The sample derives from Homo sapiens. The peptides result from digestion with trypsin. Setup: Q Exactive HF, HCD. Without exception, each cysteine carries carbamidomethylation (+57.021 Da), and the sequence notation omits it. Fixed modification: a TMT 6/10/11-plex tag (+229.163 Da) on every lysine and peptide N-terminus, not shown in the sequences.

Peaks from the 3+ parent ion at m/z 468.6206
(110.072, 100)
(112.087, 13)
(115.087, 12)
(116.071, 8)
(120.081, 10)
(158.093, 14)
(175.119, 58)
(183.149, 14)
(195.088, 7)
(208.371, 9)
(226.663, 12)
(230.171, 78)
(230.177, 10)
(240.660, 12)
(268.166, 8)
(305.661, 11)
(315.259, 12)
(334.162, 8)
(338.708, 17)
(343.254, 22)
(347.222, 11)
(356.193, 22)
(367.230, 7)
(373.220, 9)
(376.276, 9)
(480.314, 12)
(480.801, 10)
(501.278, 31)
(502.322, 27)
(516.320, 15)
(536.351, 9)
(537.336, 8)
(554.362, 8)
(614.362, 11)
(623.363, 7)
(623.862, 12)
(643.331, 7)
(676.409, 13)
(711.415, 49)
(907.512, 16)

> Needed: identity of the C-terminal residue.
R, arginine.

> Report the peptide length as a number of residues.
Its length is 11 residues.

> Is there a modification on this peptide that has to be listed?
No, none to report.

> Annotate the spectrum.
ion	m/z
y1 +R	175.119
y3 +PT	373.220
y5 +GA	501.278
y6 +L	614.362
y7 +P	711.415
b1 +L	343.254
b2 +H	480.314
b2++	240.660
b3 +G	537.336
b4++ +R	347.222
b7++ +PLG	480.801
b8++ +A	516.320
y1-NH3	158.093
y3-NH3	356.193
y9-NH3	907.512
b4-NH3	676.409
b4-NH3++	338.708
a1	315.259
internal HG	195.088
internal PLG	268.166
H immonium	110.072
R-NH3 immonium	112.087
intact tag	230.171

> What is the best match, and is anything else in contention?
LHGRPLGAPTR, 99%

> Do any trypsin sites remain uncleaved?
Missed sites: 0.